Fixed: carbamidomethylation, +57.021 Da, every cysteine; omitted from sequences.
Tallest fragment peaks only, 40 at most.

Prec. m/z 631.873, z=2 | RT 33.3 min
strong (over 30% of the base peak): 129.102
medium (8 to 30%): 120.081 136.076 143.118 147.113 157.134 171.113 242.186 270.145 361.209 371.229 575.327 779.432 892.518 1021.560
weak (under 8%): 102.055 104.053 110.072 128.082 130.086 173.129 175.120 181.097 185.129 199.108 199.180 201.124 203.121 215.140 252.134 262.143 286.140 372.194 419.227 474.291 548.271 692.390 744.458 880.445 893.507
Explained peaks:
ion	m/z
y1+	147.113
y2+	262.143
y3+	361.209
y4+	474.291
y6+	692.390
y7+	779.432
y8+	892.518
y9+	1021.560
y10++	575.327
b2+	242.186
b3+	371.229
y1-H2O+	129.102
y1-NH3+	130.086
int. ISAF	419.227
Imm-E	102.055
Imm-F	120.081
Best hit: LKEISAFIVDK (prob. 0.99)
PTMs: none; Formula: C59H99N13O17; Theoretical neutral mass: 1261.7282 Da; Intensity explained: 64%; Bond coverage: 9 of 10; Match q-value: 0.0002; Protein match: Acyl-CoA dehydrogenase, C-terminal domain protein (ANACAC_00253, B0M9N1); Position in protein: 182-192; Taxon: Anaerostipes caccae; Observed mass: 1261.731 Da

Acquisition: Species listed for the study: Anaerostipes caccae and Pseudoramibacter alactolyticus. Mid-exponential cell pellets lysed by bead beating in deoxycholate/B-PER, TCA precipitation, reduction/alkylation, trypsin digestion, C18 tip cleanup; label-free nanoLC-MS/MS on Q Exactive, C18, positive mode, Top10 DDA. Recorded for this sample: material: cells; time: mid-exponential phase. Peptides were generated by digestion with trypsin. Fragmentation by HCD; spectra measured on Q Exactive.